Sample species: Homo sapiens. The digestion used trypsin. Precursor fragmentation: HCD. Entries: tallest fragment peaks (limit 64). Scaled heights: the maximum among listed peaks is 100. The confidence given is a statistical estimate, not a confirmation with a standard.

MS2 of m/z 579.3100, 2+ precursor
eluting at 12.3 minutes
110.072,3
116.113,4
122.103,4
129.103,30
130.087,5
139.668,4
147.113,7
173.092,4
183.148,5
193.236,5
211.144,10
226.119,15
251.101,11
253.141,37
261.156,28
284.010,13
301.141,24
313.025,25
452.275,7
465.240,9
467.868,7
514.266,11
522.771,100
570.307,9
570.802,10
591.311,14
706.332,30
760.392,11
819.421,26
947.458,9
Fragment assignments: 147.113: y1+ +K; 261.156: y2+ +N; 591.311: y5+ +SKD; 706.332: y6+ +N[+0.9840]; 819.421: y7+ +L; 522.771: y9++ +PQ; 211.144: b2+ +LP; 129.103: y1-H2O+; 130.087: y1-NH3+; 465.240: y8-H2O++; 183.148: a2+; 570.307: precursor-H2O++; 570.802: precursor-NH3++; 226.119: int. PQ
Leading candidate: LPQLN[+0.9840]SKDNK
How sure: 99%
Mods: deamidation on N5; Elemental formula: C49H84N14O18; Calculated mass: 1156.6088 Da; Precursor error: -2.9 ppm; Bonds covered: 7 of 9; From protein: Phytanoyl-CoA hydroxylase-interacting protein-like (PHYHIPL, Q96FC7); Protein positions: 300-309; Taxon: Homo sapiens; Precursor neutral mass: 1156.605 Da